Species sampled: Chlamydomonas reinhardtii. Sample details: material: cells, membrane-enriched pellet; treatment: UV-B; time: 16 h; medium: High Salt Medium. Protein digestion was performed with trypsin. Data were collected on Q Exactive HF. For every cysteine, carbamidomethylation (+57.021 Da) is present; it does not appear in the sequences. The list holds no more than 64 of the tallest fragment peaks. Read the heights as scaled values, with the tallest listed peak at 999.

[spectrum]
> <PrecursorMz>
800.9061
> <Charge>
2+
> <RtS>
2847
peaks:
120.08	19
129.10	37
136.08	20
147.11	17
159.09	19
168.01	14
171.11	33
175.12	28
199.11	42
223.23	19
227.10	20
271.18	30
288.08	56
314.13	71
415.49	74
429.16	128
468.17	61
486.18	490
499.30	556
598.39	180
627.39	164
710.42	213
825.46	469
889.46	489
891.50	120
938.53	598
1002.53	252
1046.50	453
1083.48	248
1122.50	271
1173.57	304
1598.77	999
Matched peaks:
499.30: y5+
486.18: b5+
889.46: y8+
825.46: y8-CH4SO+
627.39: y6+
429.16: b4+
314.13: b3+
468.17: b5-H2O+
288.08: int(DDG)
199.11: b2+
171.11: a2+
271.18: y2-NH3+
175.12: y1+
Ranked matches:
1) (+27.99)-GLDDGLLDM(+15.99)KPGGIR (85%)
Chemical formula: C67H113N19O24S
Error: +3.1 ppm
Protein's organism: Chlamydomonas reinhardtii
Precursor neutral mass: 1599.798 Da
Order not shown by the fragments: G1-L2, D8-M9, P11-I14